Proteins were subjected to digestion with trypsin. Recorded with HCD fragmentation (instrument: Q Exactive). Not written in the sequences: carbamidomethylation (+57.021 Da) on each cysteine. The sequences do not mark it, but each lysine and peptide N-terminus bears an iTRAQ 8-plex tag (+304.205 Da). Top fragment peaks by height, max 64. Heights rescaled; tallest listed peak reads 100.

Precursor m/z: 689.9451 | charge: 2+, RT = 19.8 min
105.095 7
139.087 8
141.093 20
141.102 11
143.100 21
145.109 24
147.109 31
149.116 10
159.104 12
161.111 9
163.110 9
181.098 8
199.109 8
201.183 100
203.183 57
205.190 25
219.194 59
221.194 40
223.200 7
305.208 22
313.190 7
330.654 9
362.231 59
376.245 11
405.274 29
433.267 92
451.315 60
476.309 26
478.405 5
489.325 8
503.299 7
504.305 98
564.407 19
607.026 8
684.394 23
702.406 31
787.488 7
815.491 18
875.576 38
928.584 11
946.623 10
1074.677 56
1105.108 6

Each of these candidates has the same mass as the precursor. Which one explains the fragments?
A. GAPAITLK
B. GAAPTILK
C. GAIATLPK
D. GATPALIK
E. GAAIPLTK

B
The counts of b and y ions that match are 7 for A, 10 for B, 5 for C, 8 for D and 7 for E.

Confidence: almost certain
Fragment matches:
ion	m/z
PT-H2O internal	181.098
PT internal	199.109
b1	362.231
a2	405.274
b2	433.267
y1	451.315
a3	476.309
b3	504.305
y2	564.407
b5-H2O	684.394
b5	702.406
b6	815.491
y5	875.576
b7	928.584
y6	946.623